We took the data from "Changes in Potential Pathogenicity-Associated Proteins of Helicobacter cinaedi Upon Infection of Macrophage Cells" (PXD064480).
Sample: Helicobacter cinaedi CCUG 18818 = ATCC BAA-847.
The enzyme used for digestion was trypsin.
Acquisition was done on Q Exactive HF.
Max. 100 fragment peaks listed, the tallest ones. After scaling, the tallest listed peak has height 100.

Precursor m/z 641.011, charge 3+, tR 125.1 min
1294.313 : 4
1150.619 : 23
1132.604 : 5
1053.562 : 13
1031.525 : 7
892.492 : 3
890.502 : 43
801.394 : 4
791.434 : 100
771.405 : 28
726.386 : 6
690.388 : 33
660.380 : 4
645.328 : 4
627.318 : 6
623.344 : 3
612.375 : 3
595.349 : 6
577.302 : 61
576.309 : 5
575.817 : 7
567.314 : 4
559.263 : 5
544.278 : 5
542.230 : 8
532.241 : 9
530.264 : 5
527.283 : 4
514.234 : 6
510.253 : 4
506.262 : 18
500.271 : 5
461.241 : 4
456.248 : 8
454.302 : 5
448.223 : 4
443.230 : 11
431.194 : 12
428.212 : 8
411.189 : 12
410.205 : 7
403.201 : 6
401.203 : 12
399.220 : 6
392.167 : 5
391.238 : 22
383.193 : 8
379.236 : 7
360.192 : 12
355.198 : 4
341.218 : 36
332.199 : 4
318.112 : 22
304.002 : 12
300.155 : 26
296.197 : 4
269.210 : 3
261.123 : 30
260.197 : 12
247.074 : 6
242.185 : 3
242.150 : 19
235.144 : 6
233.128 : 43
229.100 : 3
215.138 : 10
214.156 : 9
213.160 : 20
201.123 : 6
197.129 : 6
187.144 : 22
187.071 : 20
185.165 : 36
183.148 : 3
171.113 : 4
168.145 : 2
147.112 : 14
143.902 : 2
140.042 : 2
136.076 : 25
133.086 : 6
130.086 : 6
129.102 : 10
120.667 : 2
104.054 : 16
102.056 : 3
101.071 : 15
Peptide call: VLQLGEMPYVTLADMLK
Certainty: confident, 99%
Modifications: none
Formula: C87H145N19O25S2
Monoisotopic mass: 1920.0100 Da
Protein match: Ferritin-like protein (napA, A0AAI8MLH8)
Location: 59-75
Measured neutral mass: 1920.011 Da
Order not fixed by the main ion series: V1-L2, G5-M7
Explained peaks:
Imm-Q	101.071
Imm-E	102.056
Imm-M	104.054
y1-18	129.102
y1-17	130.086
Imm-Y	136.076
y1	147.112
internal-LG	171.113
a2	185.165
internal-GE	187.071
internal-TL-28	187.144
internal-TL-18	197.129
internal-VT	201.123
b2	213.160
internal-LQ-28	214.156
internal-TL	215.138
internal-MP	229.100
internal-PY-28	233.128
internal-LQ	242.150
y2-18	242.185
internal-DM	247.074
y2	260.197
internal-PY	261.123
internal-LGE	300.155
internal-GEM	318.112
b3	341.218
internal-PYV	360.192
y3	391.238
internal-MPY	392.167
internal-TLAD	401.203
internal-QLGE	428.212
internal-LGEM	431.194
b4	454.302
internal-PYVT	461.241
y4	506.262
y9^2	527.283
y10^2	575.817
y5	577.302
b6-17	623.344
y6	690.388
b7	771.405
y7	791.434
y8	890.502
b9	1031.525
y9	1053.562
y10-18	1132.604
y10	1150.619